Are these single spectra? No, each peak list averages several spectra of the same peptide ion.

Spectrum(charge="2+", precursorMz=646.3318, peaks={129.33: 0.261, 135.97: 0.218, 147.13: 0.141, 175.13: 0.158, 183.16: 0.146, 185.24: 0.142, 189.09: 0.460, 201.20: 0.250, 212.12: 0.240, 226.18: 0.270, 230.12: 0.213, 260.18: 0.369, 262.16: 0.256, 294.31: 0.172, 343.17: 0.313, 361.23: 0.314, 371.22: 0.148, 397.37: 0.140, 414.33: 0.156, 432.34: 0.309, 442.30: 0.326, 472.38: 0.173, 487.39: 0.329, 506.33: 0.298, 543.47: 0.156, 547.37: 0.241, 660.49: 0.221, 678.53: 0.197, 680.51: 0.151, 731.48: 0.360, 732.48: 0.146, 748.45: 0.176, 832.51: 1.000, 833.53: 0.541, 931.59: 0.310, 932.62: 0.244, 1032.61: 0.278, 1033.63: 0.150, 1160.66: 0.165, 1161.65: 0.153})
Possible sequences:
1. MGATVTAIDAVDK 99%
PTMs: none
Calculated mass: 1290.6490 Da
Matched intensity: 62%
Peak assignments:
832.51,y8
833.53,y8 isotope
189.09,b2
260.18,b3
731.48,y7
442.30,b5-H2O
361.23,y3 or b4
343.17,b4-H2O
931.59,y9
432.34,y4
1032.61,y10
262.16,y2
547.37,y5
660.49,y6
1160.66,y12
414.33,y4-H2O
543.47,y11-H2O++ or b6-H2O
1161.65,y12 isotope
1033.63,y10 isotope
732.48,y7 isotope
147.13,y1

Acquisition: Derived from Zea mays. MS/MS fragmentation: HCD. Fragment m/z values are accurate only to about 0.5.